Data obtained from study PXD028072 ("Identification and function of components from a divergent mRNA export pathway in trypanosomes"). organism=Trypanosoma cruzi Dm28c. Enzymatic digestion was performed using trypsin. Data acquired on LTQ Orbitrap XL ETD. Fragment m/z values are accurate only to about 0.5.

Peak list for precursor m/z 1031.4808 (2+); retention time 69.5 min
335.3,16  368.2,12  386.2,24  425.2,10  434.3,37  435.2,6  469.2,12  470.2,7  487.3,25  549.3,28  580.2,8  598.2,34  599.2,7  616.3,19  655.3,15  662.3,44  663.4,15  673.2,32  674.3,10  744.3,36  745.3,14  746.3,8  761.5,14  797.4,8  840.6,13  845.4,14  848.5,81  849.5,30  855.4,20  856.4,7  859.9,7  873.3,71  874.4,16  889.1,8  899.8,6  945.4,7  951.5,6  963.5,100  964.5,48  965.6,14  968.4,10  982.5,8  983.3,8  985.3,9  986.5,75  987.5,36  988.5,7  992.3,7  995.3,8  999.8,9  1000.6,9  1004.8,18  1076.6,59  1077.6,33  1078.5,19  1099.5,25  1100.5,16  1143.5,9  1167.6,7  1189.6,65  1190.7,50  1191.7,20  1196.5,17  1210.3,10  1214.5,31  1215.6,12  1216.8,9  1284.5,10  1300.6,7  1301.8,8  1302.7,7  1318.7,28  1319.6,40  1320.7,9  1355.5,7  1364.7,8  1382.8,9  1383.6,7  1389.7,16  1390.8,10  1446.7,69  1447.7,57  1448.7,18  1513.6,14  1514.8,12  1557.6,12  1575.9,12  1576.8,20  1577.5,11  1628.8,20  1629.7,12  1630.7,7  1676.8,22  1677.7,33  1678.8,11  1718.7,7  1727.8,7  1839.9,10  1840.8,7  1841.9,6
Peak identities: 335.3 is y2, 368.2 is b3-H2O, 386.2 is b3, 434.3 is y3, 435.2 is y3 iso1, 469.2 is b4-H2O, 487.3 is b4, 549.3 is y4, 598.2 is b5-H2O, 616.3 is b5, 655.3 is b6-H2O, 662.3 is y5, 663.4 is y5 iso1, 673.2 is b6, 674.3 is b6 iso1, 744.3 is b7, 745.3 is b7 iso1, 761.5 is y6, 845.4 is a8, 848.5 is y7, 849.5 is y7 iso1, 855.4 is b8-H2O, 873.3 is b8, 874.4 is b8 iso1, 945.4 is y8-H2O, 963.5 is y8, 964.5 is y8 iso1, 968.4 is b9-H2O, 986.5 is b9, 987.5 is b9 iso1, 1076.6 is y9, 1077.6 is y9 iso1, 1099.5 is b10, 1100.5 is b10 iso1, 1189.6 is y10, 1190.7 is y10 iso1, 1196.5 is b11-H2O, 1214.5 is b11, 1215.6 is b11 iso1, 1300.6 is y11-H2O, 1318.7 is y11, 1389.7 is y12, 1390.8 is y12 iso1, 1446.7 is y13, 1447.7 is y13 iso1, 1513.6 is b14, 1514.8 is b14 iso1, 1575.9 is y14, 1628.8 is b15, 1629.7 is b15 iso1, 1676.8 is y15, 1727.8 is b16, 1839.9 is y16, 1840.8 is y16 iso1
Hits:
* (fo)-GHYTEGAELIDSVLDVC(cam)R, probable
Error: -0.1 ppm
Bond coverage: 15 of 17
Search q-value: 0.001
Residues the ladder does not order: G1-H2, C17-R18